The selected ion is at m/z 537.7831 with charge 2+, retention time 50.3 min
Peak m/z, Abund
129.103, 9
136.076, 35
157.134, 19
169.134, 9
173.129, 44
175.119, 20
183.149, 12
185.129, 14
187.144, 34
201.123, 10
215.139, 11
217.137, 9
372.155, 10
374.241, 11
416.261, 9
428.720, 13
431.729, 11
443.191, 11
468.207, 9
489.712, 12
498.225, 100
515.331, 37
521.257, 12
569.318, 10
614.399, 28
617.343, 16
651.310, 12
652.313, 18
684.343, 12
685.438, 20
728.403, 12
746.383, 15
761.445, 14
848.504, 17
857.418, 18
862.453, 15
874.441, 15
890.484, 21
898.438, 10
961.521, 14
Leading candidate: SLQEGWGGIK (0.90)
Molecular formula: C48H75N13O15; Precursor mass error: +1.0 ppm; Intensity explained: 35%; Backbone bonds with an ion: 4 of 9; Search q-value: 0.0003; Stretches of unproven order: S1-L2, G5-W6, G7-K10
Annotation: 129.103: y1-H2O; 173.129: a2; 201.123: b2; 374.241: y4; 428.720: y8-H2O²⁺; 498.225: b5-NH3; 617.343: y6; 746.383: y7; 857.418: y8-NH3; 874.441: y8
Looks chimeric with: EPYAVVQLR [z=2] - 175.119: y1; 416.261: y3; 515.331: y4; 614.399: y5; 685.438: y6; 848.504: y7

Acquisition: The sample originates from Moorella thermoacetica ATCC 39073. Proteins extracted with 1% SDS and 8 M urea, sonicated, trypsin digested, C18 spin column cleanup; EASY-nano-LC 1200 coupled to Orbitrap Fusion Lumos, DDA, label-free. Recorded for this sample: strain: ATCC 39073. Digestion of the proteins employed trypsin. Spectra from Orbitrap Fusion Lumos, fragmentation method HCD.